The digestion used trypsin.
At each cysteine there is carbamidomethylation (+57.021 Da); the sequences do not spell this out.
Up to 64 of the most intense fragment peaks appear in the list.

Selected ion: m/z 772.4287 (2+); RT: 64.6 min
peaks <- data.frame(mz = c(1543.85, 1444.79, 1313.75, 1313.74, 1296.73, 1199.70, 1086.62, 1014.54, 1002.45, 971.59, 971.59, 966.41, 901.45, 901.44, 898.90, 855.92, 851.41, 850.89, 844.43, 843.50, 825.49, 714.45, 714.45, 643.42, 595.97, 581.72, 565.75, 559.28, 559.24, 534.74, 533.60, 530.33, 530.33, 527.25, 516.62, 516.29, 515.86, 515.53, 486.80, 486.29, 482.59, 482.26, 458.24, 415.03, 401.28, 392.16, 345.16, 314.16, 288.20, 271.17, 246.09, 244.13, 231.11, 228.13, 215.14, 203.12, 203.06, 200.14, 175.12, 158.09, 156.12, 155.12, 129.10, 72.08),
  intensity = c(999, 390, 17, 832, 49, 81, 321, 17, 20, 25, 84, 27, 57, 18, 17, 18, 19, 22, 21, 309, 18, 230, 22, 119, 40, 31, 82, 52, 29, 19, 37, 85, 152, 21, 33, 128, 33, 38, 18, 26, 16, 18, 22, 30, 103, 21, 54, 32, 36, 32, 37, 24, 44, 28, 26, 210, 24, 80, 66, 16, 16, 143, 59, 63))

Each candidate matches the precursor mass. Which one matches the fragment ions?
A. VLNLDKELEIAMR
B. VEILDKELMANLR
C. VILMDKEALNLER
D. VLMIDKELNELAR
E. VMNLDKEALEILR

E
Matched b and y ions stand at 2 for A, 3 for B, 2 for C, 2 for D and 18 for E.

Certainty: near certain, 99%
Annotated peaks: 175.12 y1, 288.20 y2, 401.28 y3, 530.33 y4, 643.42 y5, 714.45 y6, 843.50 y7, 971.59 y8, 486.29 y8(2+), 1086.62 y9, 1199.70 y10, 1313.74 y11, 1444.79 y12, 231.11 b2, 345.16 b3, 458.24 b4, 901.44 b8, 1014.54 b9, 158.09 y1-NH3, 271.17 y2-NH3, 825.49 y7-H2O, 1296.73 y11-NH3, 203.12 a2, 1543.85 prec, 244.13 int DK, 246.09 int MN, 486.80 y8(2+) M+1